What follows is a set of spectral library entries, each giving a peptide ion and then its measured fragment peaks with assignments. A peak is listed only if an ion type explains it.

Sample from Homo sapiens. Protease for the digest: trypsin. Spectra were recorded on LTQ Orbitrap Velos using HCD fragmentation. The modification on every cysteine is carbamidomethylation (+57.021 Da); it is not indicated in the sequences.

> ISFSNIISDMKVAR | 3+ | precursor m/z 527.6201
104.053 6 Imm-M
120.081 100 Imm-F
173.128 74 a(2)
175.118 28 y(1)
183.112 14 b(2)-H2O
201.123 35 b(2)
246.154 7 y(2)
315.165 12 SNI internal
331.138 7 FSN-H2O internal
345.222 12 y(3)
349.148 18 FSN internal
360.190 14 y(6)²⁺
436.181 8 SFSN internal
473.320 7 y(4)
549.266 13 b(5)
604.356 25 y(5)
719.386 9 y(6)
806.414 73 y(7)
901.488 7 y(8)-H2O
919.499 89 y(8)
1032.583 16 y(9)
1146.627 9 y(10)
1233.653 9 y(11)
ID confidence: 99%

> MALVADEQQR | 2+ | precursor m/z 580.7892
104.053 27 Imm-M
158.092 5 y(1)-NH3
175.090 52 a(2)
175.118 21 y(1)
185.127 7 AL internal
185.164 26 LV-CO internal
203.084 91 b(2)
213.159 12 LV internal
316.168 50 b(3)
431.236 11 y(3)
560.275 29 y(4)
675.302 26 y(5)
746.341 100 y(6)
845.410 65 y(7)
958.494 19 y(8)
ID confidence: 99%

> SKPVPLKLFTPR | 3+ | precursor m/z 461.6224
112.087 15 Imm-R-NH3
120.080 69 Imm-F
175.118 40 y(1)
198.123 37 b(2)-H2O
199.107 18 b(2)-NH3
216.134 48 b(2)
255.146 16 y(2)-NH3
272.170 17 y(2)
339.238 31 PLK internal
381.234 28 y(6)²⁺
486.305 31 y(8)²⁺
520.287 62 y(4)
633.370 83 y(5)
761.463 53 y(6)
874.552 32 y(7)
971.600 100 y(8)
ID confidence: 98%